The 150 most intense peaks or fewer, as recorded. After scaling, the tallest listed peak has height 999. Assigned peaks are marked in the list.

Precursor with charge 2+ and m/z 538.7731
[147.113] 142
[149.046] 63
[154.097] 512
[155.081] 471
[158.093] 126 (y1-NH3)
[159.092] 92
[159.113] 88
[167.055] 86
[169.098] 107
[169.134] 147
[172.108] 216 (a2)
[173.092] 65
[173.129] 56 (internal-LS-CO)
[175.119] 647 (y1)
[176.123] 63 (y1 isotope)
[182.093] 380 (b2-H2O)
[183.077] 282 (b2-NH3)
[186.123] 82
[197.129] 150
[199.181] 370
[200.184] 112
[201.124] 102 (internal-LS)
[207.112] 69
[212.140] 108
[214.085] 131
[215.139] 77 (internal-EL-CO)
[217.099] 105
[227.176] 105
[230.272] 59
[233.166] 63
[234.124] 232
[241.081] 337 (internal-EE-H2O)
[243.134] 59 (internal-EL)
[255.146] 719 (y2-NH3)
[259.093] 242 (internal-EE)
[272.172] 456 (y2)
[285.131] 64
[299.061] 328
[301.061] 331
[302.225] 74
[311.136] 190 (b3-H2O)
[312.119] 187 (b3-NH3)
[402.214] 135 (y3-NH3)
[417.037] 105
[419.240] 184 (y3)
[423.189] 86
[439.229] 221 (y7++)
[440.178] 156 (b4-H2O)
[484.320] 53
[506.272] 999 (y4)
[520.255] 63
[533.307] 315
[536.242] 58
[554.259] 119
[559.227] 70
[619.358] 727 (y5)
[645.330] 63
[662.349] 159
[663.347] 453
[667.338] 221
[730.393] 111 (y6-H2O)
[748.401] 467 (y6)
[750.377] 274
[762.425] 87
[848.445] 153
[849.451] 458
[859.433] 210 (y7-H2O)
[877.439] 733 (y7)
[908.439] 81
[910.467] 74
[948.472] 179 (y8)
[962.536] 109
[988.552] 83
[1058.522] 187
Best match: QAEELSFPR 0.99
Formula: C47H73N13O16 | Calculated mass: 1075.5298 Da | Error: +1.7 ppm | Explained intensity: 53% | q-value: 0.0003 | Protein: Pyruvate carboxylase, mitochondrial (PC, P11498) | Position in protein: 934-942 | Precursor neutral mass: 1075.532 Da | Residues the ladder does not order: none

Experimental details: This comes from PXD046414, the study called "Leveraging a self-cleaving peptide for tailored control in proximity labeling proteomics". Sample from Homo sapiens. Conditions of this sample: material: cells; extract: streptavidin pull-down of biotinylated proteins. Protein cleavage by trypsin. Instrument of acquisition: Q Exactive HF. Charge deconvolution was applied to those fragments whose charge was readable.